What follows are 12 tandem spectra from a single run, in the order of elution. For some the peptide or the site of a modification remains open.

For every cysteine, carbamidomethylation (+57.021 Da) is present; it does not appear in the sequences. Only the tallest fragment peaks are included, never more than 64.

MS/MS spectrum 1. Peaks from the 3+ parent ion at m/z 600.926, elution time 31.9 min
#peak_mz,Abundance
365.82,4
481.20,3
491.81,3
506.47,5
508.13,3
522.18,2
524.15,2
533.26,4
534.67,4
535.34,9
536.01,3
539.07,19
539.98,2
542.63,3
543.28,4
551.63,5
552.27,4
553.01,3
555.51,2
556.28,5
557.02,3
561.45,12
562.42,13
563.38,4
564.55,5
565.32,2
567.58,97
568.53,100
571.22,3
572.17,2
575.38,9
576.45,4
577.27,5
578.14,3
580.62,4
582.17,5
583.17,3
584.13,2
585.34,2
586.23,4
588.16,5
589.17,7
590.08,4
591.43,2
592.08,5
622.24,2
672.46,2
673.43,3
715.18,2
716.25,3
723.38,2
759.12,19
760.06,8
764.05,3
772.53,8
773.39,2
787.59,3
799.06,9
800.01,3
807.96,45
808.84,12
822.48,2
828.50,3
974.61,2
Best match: SVAGKDDNADT(ph)DQEKK
Assignment confidence: firm
Other candidates: none close
Molecular formula: C68H114N21O34P
From protein: Kinesin-like protein KIF21A (Kif21a, Q9QXL2)
Ion assignments: parent-H3PO4+++ 568.53, y14++ 807.96, y14+++ 539.07, y14-H3PO4++ 759.12, y14-H2O++ 799.06, y13++ 772.53, b12-H3PO4++ 586.23, b7+ 673.43

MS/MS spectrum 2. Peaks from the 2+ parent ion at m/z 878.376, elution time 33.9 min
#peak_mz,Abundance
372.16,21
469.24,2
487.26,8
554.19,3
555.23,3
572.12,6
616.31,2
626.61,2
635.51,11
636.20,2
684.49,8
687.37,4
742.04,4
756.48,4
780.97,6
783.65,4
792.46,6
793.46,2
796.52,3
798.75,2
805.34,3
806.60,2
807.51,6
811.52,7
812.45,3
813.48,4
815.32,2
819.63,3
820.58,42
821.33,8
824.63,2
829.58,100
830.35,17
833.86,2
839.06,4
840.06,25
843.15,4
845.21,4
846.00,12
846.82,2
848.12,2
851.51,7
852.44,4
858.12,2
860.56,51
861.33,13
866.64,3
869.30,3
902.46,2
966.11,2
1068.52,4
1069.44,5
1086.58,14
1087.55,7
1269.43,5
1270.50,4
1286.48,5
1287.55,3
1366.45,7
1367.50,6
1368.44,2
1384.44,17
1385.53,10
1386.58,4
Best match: ATTDNS(ph)PSSKAEDGPAK
Assignment confidence: good
Other candidates: none close
Molecular formula: C67H111N20O33P
From protein: Neuromodulin (Gap43, P06837)
Ion assignments: parent-H3PO4++ 829.58, y4+ 372.16, b13+ 1384.44, y11+ 1086.58, y13-H3PO4++ or b12++ 635.51, b13+ iso1 1385.53, y5+ 487.26, b13-H2O+ 1366.45, y11+ iso1 1087.55, b6-H3PO4+ 572.12, y15++ 792.46, b12+ 1269.43, b13-H3PO4+ 1286.48, y11-H2O+ 1068.52, b12+ iso1 1270.50, y7+ 687.37, parent-H2O++ 869.30, b13-H3PO4+ iso1 1287.55, y6+ 616.31, y5-H2O+ 469.24, y9+ 902.46

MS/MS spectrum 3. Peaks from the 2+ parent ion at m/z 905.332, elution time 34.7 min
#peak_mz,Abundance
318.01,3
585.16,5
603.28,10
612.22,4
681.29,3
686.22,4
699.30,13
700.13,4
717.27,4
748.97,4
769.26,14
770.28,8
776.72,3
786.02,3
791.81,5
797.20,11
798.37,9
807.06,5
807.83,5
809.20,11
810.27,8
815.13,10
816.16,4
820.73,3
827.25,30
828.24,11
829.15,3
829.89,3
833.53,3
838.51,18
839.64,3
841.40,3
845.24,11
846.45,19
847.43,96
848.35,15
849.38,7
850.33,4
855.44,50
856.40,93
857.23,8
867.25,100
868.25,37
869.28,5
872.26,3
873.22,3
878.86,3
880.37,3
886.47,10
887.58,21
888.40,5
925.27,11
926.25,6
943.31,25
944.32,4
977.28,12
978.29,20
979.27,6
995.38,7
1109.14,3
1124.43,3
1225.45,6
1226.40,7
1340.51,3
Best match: SQS(ph)SDTEQPS(ph)PTSGGGK
Assignment confidence: fair
Other candidates: SQSS(ph)DTEQPS(ph)PTSGGGK (speculative); S(ph)QSSDTEQPS(ph)PTSGGGK (speculative)
From protein: Eukaryotic translation initiation factor 4B (Eif4b, Q8BGD9)
Ion assignments (first sequence): y9+ 867.25, parent-H3PO4++ 856.40, y9+ iso1 868.25, b8+ 943.31, y10-NH3+ 978.29, y9-H3PO4+ 769.26, b8-H3PO4+ 845.24, b8-H2O+ 925.27, b7-H2O+ 797.20, y7+ 603.28, b7+ 815.13, y10+ 995.38, y10-NH3+ iso1 979.27, y12+ 1225.45, b5+ 585.16, b7+ iso1 816.16, b8+ iso1 944.32, b7-H3PO4+ 717.27, b6+ 686.22, y13+ 1340.51, y4+ 318.01, y11+ 1124.43

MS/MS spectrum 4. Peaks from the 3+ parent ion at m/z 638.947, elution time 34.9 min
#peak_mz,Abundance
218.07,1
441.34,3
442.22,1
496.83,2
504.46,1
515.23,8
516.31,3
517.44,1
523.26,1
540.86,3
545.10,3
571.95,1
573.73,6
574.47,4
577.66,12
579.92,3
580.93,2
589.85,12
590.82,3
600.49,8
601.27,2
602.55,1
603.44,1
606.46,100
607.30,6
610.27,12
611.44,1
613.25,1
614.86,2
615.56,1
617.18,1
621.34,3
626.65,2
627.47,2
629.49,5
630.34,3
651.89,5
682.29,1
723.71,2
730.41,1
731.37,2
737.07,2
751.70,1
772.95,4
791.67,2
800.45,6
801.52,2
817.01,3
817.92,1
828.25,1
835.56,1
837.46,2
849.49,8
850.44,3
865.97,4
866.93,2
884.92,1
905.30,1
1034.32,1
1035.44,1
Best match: SPGEAKS(ph)PAEAKS(ph)PAEAK
Assignment confidence: firm
Other candidates: none close
Molecular formula: C74H125N21O34P2
From protein: Neurofilament heavy polypeptide (Nefh, P19246)
Ion assignments: parent-H3PO4+++ 606.46, y11++ 589.85, y16+++ or y17-H3PO4+++ 577.66, y17+++ 610.27, b16++ 849.49, y5+ 515.23, b16-H3PO4++ 800.45, b13-H3PO4++ 651.89, y14++ 772.95, y8++ 441.34, y16-H3PO4++ 817.01, y11-H3PO4++ 540.86, y5+ iso1 516.31, y15++ 837.46, y9-H2O++ 496.83

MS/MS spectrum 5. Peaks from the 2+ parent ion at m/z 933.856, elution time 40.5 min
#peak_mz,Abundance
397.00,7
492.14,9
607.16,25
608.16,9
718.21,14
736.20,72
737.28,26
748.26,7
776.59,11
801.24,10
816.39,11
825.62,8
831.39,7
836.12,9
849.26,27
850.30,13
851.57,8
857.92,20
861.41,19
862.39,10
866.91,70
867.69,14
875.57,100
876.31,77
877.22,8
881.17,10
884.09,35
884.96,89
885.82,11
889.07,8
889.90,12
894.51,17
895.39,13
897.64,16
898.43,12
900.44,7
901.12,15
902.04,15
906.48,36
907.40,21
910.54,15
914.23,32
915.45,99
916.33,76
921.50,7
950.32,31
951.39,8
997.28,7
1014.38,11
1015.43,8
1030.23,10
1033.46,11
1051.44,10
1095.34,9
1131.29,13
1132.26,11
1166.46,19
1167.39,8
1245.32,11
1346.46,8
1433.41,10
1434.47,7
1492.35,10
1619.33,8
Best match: ESSESTNT(ph)TIEDEDTK with an M+1 precursor
Assignment confidence: tentative
Other candidates: GSTESCNT(ph)TTEDEDLK (speculative); GSTES(ph)CNTTTEDEDLK (speculative)
Ion assignments (first sequence): y6+ 736.20, parent-H3PO4++ 884.09, y8+ 950.32, y7+ 849.26, y6+ iso1 737.28, y5+ 607.16, b7-NH3+ or y6-H2O+ 718.21, y7+ iso1 850.30, y9+ 1131.29, y10+ 1245.32, y14-H2O++ 816.39, y9+ iso1 1132.26, y9-H3PO4+ 1033.46, y12+ 1433.41, y4+ 492.14, y5+ iso1 608.16, y11+ 1346.46, y8+ iso1 951.39, y14++ 825.62, y7-H2O+ 831.39, y12+ iso1 1434.47

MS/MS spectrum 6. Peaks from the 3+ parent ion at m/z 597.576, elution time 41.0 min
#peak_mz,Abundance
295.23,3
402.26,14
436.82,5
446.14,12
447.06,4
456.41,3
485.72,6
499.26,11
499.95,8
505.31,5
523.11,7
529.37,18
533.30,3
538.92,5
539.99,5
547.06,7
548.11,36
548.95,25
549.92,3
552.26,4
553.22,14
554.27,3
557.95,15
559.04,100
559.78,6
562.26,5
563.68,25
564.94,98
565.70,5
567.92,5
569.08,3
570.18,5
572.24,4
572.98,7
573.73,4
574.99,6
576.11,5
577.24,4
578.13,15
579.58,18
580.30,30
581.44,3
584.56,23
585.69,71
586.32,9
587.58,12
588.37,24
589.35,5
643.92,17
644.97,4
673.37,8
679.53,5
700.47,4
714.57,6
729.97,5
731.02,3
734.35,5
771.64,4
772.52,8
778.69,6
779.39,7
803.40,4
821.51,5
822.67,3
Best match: SENSSTQSS(ph)PEMPTTK
Assignment confidence: good
Other candidates: none close
Molecular formula: C67H112N19O34PS
From protein: Rap1 GTPase-activating protein 1 (Rap1gap, A2ALS5)
Ion assignments: b11-H3PO4++ 559.04, parent-H3PO4+++ 564.94, b6-H2O+ 588.37, y9++ 529.37, y11++ 643.92, y7++ or b8-H2O++ 402.26, y4+ 446.14, b12++ 673.37, b14++ 772.52, b5+ 505.31, b6-H2O+ iso1 589.35, b7+ 734.35, y4+ iso1 447.06

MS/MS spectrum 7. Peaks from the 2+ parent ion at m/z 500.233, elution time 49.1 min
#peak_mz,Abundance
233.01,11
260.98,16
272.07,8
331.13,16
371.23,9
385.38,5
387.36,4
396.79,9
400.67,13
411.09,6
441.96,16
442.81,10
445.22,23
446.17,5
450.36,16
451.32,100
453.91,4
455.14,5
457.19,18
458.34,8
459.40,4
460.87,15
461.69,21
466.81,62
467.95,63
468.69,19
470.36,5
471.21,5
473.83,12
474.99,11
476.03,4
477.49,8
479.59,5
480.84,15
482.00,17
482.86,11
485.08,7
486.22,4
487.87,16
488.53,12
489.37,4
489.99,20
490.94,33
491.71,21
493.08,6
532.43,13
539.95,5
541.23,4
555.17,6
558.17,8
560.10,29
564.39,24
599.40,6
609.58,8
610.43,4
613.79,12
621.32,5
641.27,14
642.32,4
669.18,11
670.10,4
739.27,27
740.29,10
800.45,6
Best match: M(ox)LT(ph)INPSK
Assignment confidence: firm
Other candidates: none close
Molecular formula: C39H71N10O16PS
From protein: Calcium/calmodulin-dependent protein kinase type II subunit alpha (Camk2a, P11798)
Ion assignments: parent-H3PO4++ 451.32, parent-H2O++ 490.94, y6+ 739.27, y4+ 445.22, b4-H3PO4+ 457.19, b2+ 260.98, y3+ 331.13, b3+ 441.96, y6-H3PO4+ 641.27, b5+ 669.18, a2+ 233.01, y6+ iso1 740.29, y5+ 558.17, b4+ 555.17, y4+ iso1 446.17, b5+ iso1 670.10, y5-NH3+ 541.23, y6-H3PO4+ iso1 642.32

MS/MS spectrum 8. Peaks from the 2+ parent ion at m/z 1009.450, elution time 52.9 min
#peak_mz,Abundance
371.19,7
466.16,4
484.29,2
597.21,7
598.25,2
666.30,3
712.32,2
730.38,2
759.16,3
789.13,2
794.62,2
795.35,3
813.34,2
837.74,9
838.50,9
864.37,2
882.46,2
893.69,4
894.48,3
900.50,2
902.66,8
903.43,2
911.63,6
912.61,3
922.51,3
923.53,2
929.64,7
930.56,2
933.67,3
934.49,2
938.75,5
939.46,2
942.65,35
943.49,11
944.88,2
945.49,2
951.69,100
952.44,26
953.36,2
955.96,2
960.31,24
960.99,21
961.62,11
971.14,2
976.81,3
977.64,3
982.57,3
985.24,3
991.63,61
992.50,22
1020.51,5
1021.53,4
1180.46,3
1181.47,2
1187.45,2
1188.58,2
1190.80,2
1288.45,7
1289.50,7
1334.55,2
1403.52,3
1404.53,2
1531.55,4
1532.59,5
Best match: ETISAIDTS(ph)PKENT(ph)PVR
Assignment confidence: good
Other candidates: none close
Molecular formula: C78H134N22O36P2
From protein: Protein shisa-6 (Shisa6, Q3UH99)
Ion assignments: parent-H3PO4++ 960.31, y14++ 837.74, y3+ 371.19, y10+ 1288.45, b6-H2O+ 597.21, y10+ iso1 1289.50, y8+ 1020.51, y8+ iso1 1021.53, y11+ 1403.52, y5+ 666.30, y6+ 795.35, y8-H3PO4+ 922.51, y11+ iso1 1404.53, b5-H2O+ 484.29, b8-H2O+ 813.34, b12-H2O+ 1334.55, y9+ 1187.45, b7-H2O+ 712.32, b6-H2O+ iso1 598.25, b9-H3PO4+ 900.50, b7+ 730.38

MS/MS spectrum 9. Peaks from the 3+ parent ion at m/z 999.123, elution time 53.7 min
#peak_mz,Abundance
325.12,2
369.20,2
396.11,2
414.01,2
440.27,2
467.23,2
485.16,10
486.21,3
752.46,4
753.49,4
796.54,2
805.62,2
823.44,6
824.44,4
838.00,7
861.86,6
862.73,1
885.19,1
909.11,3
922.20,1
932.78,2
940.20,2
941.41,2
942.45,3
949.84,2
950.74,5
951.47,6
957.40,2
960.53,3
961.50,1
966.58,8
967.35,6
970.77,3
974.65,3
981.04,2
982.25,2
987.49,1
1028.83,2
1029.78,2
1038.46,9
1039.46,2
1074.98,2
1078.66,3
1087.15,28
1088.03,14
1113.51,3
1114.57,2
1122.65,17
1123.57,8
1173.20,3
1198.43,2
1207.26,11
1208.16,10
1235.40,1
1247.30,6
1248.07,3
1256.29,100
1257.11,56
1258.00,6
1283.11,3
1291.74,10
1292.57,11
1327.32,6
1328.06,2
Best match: AEAAAAPAVAPGPAQPGHVS(ph)PTPATTS(ph)PGEK
Assignment confidence: fair
Other candidates: AEAAAAPAVAPGPAQPGHVS(ph)PTPATT(ph)SPGEK (speculative); AEAAAAPAVAPGPAQPGHVS(ph)PTPAT(ph)TSPGEK (speculative)
Ion assignments (first sequence): y25++ 1256.29, y21++ 1087.15, y22++ 1122.65, y25-H3PO4++ or y24++ 1207.26, b6+ 485.16, y26++ 1291.74, y20++ 1038.46, b10+ 823.44, y27++ 1327.32, y16++ 861.86, b9+ 752.46, b10+ iso1 824.44, y22-H2O++ 1113.51, b6+ iso1 486.21, b5-H2O+ 396.11, b5+ 414.01

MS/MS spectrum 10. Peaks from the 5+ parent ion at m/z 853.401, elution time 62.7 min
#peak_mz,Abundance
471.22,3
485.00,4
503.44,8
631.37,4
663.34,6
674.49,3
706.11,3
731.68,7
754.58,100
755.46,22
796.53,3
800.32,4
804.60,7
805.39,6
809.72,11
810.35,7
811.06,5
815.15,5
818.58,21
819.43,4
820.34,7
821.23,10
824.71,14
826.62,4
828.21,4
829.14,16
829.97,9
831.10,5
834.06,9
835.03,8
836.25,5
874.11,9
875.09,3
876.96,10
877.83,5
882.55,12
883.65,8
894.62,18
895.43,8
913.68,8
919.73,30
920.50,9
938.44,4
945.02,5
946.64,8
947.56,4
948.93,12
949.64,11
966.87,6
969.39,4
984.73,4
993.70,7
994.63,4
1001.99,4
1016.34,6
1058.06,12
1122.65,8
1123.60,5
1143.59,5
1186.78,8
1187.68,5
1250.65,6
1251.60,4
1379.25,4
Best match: LSAGAAPSEES(ph)PERPVEPTEEQQQQPPTEDPQFLHQAK
Assignment confidence: fair
Other candidates: LSAGAAPS(ph)EESPERPVEPTEEQQQQPPTEDPQFLHQAK (speculative)
From protein: Synapse-associated protein 1 (Syap1, Q9D5V6)
Ion assignments (first sequence): y13++ 754.58, y14++ 818.58, b17++ 894.62, b20++ 1058.06, y15++ 882.55, parent-H3PO4^5 834.06, y16++ 946.64, b21++ 1122.65, b23++ 1250.65, b6+ 471.22

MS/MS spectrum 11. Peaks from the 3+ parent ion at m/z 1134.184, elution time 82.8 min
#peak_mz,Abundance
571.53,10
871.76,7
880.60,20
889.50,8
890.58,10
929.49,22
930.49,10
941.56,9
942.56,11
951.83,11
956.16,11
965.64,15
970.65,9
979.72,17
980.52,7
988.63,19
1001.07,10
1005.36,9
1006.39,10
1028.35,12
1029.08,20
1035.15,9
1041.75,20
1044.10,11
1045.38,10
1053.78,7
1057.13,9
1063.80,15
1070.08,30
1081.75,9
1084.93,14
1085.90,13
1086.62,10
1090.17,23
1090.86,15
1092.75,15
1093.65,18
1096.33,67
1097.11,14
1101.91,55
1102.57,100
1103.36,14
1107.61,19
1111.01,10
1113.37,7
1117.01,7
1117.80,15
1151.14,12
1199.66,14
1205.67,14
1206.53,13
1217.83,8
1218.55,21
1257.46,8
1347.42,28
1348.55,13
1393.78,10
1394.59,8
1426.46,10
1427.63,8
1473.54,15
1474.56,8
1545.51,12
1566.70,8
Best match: RDTSSNDINGGVEPTPSTVST(ph)PS(ph)PSADLLGLR
Assignment confidence: speculative
Other candidates: RDTSSNDINGGVEPTPSTVS(ph)TPS(ph)PSADLLGLR (speculative); RDTSSNDINGGVEPTPS(ph)TVSTPS(ph)PSADLLGLR (speculative); RDTSSNDINGGVEPTPST(ph)VSTPS(ph)PSADLLGLR (speculative)
Ion assignments (first sequence): parent-H3PO4+++ 1101.91, y17++ 929.49, y11-H3PO4+ 1107.61, y19-H3PO4++ or y18++ 979.72, y13+ 1473.54, y11+ 1205.67, y23++ or b12-NH3+ 1199.66, y11+ iso1 1206.53, y20-H3PO4++ 1044.10, y5+ 571.53, y9+ 941.56, y13+ iso1 1474.56, b8+ 889.50

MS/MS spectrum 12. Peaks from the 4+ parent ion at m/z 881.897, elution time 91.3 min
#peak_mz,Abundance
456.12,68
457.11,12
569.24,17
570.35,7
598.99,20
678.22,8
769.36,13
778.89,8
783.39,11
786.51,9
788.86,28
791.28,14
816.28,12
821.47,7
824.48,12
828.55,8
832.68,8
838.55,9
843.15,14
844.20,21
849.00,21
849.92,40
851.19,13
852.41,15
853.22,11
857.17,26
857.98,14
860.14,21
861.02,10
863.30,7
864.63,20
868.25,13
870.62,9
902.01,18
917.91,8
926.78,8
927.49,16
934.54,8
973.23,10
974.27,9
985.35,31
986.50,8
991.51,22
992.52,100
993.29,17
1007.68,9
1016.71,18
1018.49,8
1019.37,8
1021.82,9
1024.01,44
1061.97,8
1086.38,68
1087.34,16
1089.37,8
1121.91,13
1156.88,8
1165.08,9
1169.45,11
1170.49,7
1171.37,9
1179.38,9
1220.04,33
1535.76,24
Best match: LQCDVEDIIT(ph)PEPETS(ph)PPFPDLSSQLPPSR
Assignment confidence: tentative
Other candidates: LQCDVEDIITPEPETS(ph)PPFPDLSS(ph)QLPPSR (speculative); LQCDVEDIIT(ph)PEPET(ph)SPPFPDLSSQLPPSR (speculative)
Ion assignments (first sequence): b9+ 1086.38, y4+ 456.12, y21++ 1220.04, b16-H2O++ 985.35, b7+ 860.14, y11++ or b5-NH3+ 598.99, b15-H2O++ 902.01, y18++ 1016.71, y5+ 569.24, b9+ iso1 1087.34, b7-NH3+ 843.15, y14++ 769.36, y4+ iso1 457.11, b10-H3PO4+ 1169.45, b7+ iso1 861.02, b8+ 973.23, b19++ 1165.08, y5+ iso1 570.35, b10-H3PO4+ iso1 1170.49

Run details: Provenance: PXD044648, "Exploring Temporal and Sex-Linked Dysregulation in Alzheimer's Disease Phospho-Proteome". The sample was obtained from Mus musculus. Global hippocampal phosphoproteome profiling of the 5XFAD familial Alzheimer's disease mouse model versus wild-type mice across three ages (three, six and nine months) with equal numbers of males and females. These runs belong to the nine-month time point. Conditions of this sample: material: hippocampus; time: 9 months of age; extract: TiO2-enriched phosphopeptides. Peptides were produced with trypsin as the protease. Spectra were recorded on LTQ Orbitrap Elite using CID fragmentation. Fragments were measured at unit resolution, so match them within 0.5 m/z.